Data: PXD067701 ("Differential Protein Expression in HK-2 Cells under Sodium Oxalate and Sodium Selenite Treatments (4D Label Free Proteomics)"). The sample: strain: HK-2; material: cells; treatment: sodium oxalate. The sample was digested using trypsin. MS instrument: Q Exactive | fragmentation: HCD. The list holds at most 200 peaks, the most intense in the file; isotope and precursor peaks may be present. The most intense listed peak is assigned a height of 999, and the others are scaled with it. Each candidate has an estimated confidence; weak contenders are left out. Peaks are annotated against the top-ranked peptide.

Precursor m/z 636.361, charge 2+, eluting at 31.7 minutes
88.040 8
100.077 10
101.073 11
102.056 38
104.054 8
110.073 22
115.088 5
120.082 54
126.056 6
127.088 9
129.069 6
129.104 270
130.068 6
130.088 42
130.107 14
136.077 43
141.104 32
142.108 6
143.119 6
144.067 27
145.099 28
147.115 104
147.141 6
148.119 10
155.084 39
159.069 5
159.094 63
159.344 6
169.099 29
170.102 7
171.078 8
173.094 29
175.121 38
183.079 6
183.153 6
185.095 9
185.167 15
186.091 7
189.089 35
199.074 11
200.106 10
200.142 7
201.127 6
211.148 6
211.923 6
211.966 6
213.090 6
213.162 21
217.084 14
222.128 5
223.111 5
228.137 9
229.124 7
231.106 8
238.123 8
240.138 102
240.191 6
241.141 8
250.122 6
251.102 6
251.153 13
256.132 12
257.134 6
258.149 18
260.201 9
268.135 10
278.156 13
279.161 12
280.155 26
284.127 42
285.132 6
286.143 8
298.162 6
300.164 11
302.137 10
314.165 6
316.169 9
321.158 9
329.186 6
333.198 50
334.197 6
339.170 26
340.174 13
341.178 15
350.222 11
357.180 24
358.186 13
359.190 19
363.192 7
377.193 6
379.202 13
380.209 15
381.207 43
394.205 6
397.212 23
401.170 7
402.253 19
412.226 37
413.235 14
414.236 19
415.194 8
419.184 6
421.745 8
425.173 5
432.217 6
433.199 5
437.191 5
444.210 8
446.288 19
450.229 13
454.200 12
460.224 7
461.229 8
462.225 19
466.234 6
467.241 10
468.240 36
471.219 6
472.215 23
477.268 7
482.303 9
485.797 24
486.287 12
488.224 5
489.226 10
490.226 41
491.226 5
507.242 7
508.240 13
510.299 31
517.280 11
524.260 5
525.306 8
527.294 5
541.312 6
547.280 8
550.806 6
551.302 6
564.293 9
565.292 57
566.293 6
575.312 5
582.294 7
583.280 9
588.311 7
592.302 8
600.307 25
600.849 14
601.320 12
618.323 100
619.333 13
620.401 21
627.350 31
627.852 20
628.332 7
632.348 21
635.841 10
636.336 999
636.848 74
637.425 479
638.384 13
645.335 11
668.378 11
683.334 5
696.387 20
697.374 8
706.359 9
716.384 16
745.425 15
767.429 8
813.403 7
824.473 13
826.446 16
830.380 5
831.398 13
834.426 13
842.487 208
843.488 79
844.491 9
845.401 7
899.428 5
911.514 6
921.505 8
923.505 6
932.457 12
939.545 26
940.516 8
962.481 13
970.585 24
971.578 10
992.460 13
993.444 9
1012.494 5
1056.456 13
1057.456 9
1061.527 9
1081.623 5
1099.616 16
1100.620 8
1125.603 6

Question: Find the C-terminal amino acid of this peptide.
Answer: It is lysine (K).

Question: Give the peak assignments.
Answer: y1 +K = 147.115, y2 +W = 333.198, y3 +L = 446.288, y5 +GE = 632.348, y6 +L = 745.425, y7 +P = 842.487, y7²⁺ = 421.745, y8 +K = 970.585, y8²⁺ = 485.797, y9 +E = 1099.616, y10²⁺ +T = 600.849, b2 +AT = 173.094, b3 +E = 302.137, b5 +KP = 527.294, b8 +LGE = 826.446, b9 +L = 939.545, b10 +W = 1125.603, y1-H2O = 129.104, y1-NH3 = 130.088, y2-NH3 = 316.169, y7-H2O = 824.473, y7-NH3²⁺ = 413.235, y9-H2O = 1081.623, y9-H2O²⁺ = 541.312, b2-H2O = 155.084, b3-H2O = 284.127, b4-H2O = 412.226, b9-H2O = 921.505, a2 = 145.099, p-H2O²⁺ = 627.350, int PLGE = 397.212, int PLGEL = 510.299, immonium E = 102.056, immonium W = 159.094, y1-H2O+i = 130.107, y1+i = 148.119, b3-H2O+i = 285.132, p-H2O²⁺+i = 627.852, y7+i = 843.488, y7+2i = 844.491, y9+i = 1100.620

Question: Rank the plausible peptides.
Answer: ATEKPLGELWK (confidence 99%)

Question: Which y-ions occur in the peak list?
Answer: y1, y2, y3, y5, y6, y7, y8, y9 and y10.

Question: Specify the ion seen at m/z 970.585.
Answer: The peak at m/z 970.585 is the ion y8, which here means the last 8 residues (KPLGELWK), charge 1+.

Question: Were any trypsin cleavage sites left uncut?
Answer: There are none.